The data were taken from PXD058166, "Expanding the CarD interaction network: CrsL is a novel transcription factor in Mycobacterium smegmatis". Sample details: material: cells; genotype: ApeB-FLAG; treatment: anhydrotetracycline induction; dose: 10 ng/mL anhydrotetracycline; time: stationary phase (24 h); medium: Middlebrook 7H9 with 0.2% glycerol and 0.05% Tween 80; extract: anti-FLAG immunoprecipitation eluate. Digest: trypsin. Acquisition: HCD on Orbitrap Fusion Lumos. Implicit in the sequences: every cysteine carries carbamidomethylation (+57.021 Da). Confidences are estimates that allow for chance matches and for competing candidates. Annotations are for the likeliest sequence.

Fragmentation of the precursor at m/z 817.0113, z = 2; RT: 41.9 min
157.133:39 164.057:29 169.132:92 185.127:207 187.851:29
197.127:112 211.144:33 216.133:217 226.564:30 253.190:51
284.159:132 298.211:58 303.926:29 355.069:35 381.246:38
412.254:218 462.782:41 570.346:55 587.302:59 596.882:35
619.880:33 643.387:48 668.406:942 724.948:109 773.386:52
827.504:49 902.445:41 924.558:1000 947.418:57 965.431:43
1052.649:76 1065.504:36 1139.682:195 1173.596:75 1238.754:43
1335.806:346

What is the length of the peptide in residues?
Residue count: 16.

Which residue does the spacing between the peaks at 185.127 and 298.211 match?
A residue mass of 113.084, that of leucine or isoleucine (L/I), matches the observed gap of 113.084.

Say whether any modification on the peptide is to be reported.
Negative.

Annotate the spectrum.
924.558  y9
668.406  y13^2+
1335.806  y13
412.254  internal-PVSK
216.133  internal-SK
185.127  b2
1139.682  y11
284.159  internal-PVS
197.127  internal-PV
724.948  y14^2+
169.132  internal-PV-CO
1052.649  y10
298.211  b3
570.346  y11^2+
827.504  y8
643.387  y6
1238.754  y12
462.782  y9^2+
157.133  a2
381.246  internal-AIPV
619.880  y12^2+
211.144  internal-IP

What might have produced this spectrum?
IAIPVSKPAIAVNLAR - secure

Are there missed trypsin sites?
Missed sites: 0.

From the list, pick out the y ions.
y6, y8, y9, y10, y11, y12, y13 and y14.

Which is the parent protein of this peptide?
Galactofuranosyltransferase GlfT2 (glfT2, A0R628), residues 522 to 537.

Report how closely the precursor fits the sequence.
The computed m/z is 817.0116; the error is therefore -0.4 ppm.